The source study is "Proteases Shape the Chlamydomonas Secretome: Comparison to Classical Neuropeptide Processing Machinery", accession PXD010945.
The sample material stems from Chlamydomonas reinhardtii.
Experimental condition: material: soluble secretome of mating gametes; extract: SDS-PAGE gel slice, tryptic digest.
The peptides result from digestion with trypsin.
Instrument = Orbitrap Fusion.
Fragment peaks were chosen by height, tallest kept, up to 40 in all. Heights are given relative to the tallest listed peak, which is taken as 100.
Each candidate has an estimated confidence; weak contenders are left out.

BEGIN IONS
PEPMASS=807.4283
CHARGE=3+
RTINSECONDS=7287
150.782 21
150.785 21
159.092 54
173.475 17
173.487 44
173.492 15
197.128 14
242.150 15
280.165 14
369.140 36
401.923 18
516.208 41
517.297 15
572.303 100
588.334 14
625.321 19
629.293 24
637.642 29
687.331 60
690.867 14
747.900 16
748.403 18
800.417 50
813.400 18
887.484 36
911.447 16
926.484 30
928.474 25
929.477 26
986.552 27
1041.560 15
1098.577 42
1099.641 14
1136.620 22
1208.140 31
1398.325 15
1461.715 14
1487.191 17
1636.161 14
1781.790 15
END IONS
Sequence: ITSPLGDELPLWGLQLDPEQAK
Match probability: 90%
Not ruled out: n/a
Modified residues: none; Molecular formula: C110H174N26O35; Calculated mass: 2419.2635 Da; Precursor mass error: -0.2 ppm; Bond coverage: 9 of 21; Residues the ladder does not order: I1-E8, P10-L11, P18-K22
Ions assigned:
immonium W: 159.092
b2-H2O: 197.128
LQ internal: 242.150
y5: 572.303
PLGDEL internal: 625.321
y6: 687.331
y12-NH3²⁺: 690.867
y13²⁺: 747.900
y13²⁺ iso1: 748.403
y7: 800.417
b8: 813.400
y8-NH3: 911.447
b9: 926.484
y8: 928.474
y8 iso1: 929.477
y9: 1041.560
y10: 1098.577
b11: 1136.620